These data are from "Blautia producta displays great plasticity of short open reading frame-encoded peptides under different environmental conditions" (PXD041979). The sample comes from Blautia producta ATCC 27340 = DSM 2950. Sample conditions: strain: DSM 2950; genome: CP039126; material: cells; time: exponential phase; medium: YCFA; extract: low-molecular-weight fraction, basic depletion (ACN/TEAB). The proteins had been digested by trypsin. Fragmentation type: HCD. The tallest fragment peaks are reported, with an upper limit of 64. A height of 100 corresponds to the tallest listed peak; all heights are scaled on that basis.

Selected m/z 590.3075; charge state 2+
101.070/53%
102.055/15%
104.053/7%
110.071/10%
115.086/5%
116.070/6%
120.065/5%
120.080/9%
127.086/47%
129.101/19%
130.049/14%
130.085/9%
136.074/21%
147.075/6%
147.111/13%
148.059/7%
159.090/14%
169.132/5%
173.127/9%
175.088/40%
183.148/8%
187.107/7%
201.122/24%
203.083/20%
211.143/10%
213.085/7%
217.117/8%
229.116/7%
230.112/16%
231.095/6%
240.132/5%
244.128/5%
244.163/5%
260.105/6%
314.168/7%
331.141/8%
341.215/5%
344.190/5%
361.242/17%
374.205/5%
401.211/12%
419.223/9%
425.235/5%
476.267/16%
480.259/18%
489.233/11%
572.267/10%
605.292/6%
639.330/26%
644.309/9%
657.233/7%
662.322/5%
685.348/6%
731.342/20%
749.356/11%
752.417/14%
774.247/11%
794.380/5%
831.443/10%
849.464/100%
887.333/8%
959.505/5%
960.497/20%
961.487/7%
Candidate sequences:
1. AMQPLYDTLK, 99%
PTMs: none; Formula: C53H86N12O16S; Precursor mass error: -0.1 ppm; Cleavages seen: 7 of 9
What each peak is:
101.070/53% <immonium Q>
102.055/15% <n/a>
104.053/7% <immonium M>
110.071/10% <n/a>
115.086/5% <n/a>
116.070/6% <n/a>
120.065/5% <n/a>
120.080/9% <n/a>
127.086/47% <n/a>
129.101/19% <y1-H2O>
130.049/14% <n/a>
130.085/9% <y1-NH3>
136.074/21% <immonium Y>
147.075/6% <n/a>
147.111/13% <y1>
148.059/7% <n/a>
159.090/14% <n/a>
169.132/5% <n/a>
173.127/9% <n/a>
175.088/40% <a2>
183.148/8% <n/a>
187.107/7% <n/a>
201.122/24% <n/a>
203.083/20% <b2>
211.143/10% <n/a>
213.085/7% <n/a>
217.117/8% <n/a>
229.116/7% <n/a>
230.112/16% <n/a>
231.095/6% <n/a>
240.132/5% <n/a>
244.128/5% <n/a>
244.163/5% <n/a>
260.105/6% <n/a>
314.168/7% <n/a>
331.141/8% <b3>
341.215/5% <n/a>
344.190/5% <n/a>
361.242/17% <y3>
374.205/5% <PLY internal>
401.211/12% <n/a>
419.223/9% <n/a>
425.235/5% <y7 2+>
476.267/16% <y4>
480.259/18% <y8-H2O 2+>
489.233/11% <PLYD internal>
572.267/10% <n/a>
605.292/6% <n/a>
639.330/26% <y5>
644.309/9% <n/a>
657.233/7% <n/a>
662.322/5% <n/a>
685.348/6% <n/a>
731.342/20% <n/a>
749.356/11% <n/a>
752.417/14% <y6>
774.247/11% <n/a>
794.380/5% <n/a>
831.443/10% <n/a>
849.464/100% <y7>
887.333/8% <n/a>
959.505/5% <y8-H2O>
960.497/20% <y8-NH3>
961.487/7% <n/a>